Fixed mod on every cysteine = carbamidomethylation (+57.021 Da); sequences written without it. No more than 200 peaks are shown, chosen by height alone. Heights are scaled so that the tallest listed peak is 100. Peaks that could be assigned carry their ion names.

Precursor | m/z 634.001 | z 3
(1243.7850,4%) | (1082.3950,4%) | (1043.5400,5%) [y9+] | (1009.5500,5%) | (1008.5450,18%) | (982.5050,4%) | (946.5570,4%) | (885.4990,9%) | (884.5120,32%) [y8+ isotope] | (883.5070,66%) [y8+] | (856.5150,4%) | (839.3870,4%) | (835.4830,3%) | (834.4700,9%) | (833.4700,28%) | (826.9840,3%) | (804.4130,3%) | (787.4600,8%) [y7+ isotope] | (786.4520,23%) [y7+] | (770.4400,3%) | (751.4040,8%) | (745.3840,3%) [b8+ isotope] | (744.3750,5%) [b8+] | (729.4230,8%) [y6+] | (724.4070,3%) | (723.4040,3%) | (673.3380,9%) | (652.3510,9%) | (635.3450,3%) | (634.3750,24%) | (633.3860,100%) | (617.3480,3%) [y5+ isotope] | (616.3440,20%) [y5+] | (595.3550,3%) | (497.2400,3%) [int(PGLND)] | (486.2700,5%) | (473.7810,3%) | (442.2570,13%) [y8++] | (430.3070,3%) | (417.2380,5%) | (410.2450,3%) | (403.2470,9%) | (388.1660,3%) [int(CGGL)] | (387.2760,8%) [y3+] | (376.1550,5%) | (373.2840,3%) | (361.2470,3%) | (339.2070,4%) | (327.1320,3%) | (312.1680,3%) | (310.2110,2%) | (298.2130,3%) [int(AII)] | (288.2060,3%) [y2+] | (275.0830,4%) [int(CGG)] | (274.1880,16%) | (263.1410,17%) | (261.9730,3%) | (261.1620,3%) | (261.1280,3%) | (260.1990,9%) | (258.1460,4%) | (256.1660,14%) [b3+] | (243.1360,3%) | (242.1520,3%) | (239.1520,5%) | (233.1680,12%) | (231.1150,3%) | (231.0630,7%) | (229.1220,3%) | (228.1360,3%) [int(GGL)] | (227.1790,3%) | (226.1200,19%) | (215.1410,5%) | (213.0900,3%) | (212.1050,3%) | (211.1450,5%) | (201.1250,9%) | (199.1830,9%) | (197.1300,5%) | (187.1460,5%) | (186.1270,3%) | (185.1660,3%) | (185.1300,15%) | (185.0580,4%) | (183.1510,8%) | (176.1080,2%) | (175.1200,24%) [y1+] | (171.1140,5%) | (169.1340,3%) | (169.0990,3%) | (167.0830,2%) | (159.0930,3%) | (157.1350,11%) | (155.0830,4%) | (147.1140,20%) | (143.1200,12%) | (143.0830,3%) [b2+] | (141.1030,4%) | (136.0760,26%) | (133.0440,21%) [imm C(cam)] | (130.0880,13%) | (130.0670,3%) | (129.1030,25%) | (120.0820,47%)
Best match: AAIITCGGLCPGLNDVIR (almost certain, 99%)
Modified residues: only the fixed ones
Chemical formula: C80H138N24O25S2
Monoisotopic mass: 1898.9706 Da
Explained intensity: 28%
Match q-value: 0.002
Precursor neutral mass: 1898.981 Da
Residues the ladder does not order: I4-G8, N14-D15

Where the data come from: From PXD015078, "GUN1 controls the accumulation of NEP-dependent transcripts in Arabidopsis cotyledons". Source organism: Arabidopsis thaliana. Conditions of this sample: strain: Col-0; genotype: wild type; material: seedlings (cotyledons); treatment: lincomycin; time: 6 days after sowing; extract: soluble protein fraction. The protein sample was treated with trypsin for digestion. Measured on Q Exactive.